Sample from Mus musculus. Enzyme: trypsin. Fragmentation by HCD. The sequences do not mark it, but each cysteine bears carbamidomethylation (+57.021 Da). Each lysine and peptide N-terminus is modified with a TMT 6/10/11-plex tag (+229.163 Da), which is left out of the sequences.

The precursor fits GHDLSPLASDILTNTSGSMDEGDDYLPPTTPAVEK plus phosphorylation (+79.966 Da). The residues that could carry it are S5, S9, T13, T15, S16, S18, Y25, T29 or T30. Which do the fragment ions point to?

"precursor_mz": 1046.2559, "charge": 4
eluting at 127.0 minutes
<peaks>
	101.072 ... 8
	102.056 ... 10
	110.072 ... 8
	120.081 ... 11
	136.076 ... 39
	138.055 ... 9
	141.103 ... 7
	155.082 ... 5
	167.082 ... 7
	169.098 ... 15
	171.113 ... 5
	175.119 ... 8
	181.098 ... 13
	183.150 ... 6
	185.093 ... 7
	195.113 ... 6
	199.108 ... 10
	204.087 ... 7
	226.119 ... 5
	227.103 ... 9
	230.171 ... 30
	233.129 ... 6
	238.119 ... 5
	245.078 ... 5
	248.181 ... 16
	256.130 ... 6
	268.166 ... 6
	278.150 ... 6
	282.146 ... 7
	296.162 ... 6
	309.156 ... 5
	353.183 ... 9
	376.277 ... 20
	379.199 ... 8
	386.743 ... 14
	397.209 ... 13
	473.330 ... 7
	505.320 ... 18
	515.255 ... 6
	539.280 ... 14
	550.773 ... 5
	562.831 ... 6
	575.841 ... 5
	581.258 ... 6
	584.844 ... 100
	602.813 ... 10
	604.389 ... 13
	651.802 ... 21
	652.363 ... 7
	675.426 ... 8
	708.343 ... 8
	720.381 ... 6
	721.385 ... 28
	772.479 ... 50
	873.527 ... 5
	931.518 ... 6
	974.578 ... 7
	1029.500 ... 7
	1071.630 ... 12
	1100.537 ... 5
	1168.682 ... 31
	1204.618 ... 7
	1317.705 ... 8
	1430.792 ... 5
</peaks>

The assignment to S5 agrees with b7++ at 515.255, b8++ at 550.773 and b8 at 1100.537, while the assignment to S9 does not. Ion evidence (b7++ at 515.255, b10++ at 651.802 and b11++ at 708.343) fits S5, not T13. The assignment to S5 agrees with b7++ at 515.255, b10++ at 651.802 and b11++ at 708.343, while the assignment to T15 does not. Position of the modification: S5. Written out: GHDLS(ph)PLASDILTNTSGSMDEGDDYLPPTTPAVEK.

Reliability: 99%
Assigned peaks:
* 584.844 = y9++
* 772.479 = y5
* 136.076 = immonium Y
* 1168.682 = y9
* 230.171 = cleaved tag
* 721.385 = b5-H3PO4
* 651.802 = b10++
* 376.277 = y1
* 505.320 = y2
* 169.098 = internal PA
* 539.280 = b3
* 386.743 = y5++
* 397.209 = internal PPTT
* 181.098 = internal PT-H2O
* 604.389 = y3
* 1071.630 = y8
* 602.813 = b10-H3PO4++
* 199.108 = internal PT
* 102.056 = immonium E
* 708.343 = b11++
* 1317.705 = b11-H3PO4
* 675.426 = y4
* 110.072 = immonium H
* 141.103 = internal PA-CO
* 1204.618 = b10-H3PO4
* 974.578 = y7
* 652.363 = b4
* 1029.500 = b7
* 515.255 = b7++
* 195.113 = internal PP
* 268.166 = internal PAV
* 278.150 = internal PPT-H2O
* 296.162 = internal PPT
* 931.518 = b7-H3PO4
* 550.773 = b8++
* 171.113 = internal AV
* 575.841 = y9-H2O++
* 873.527 = y6
* 1430.792 = b12-H3PO4
* 1100.537 = b8
* 245.078 = internal DE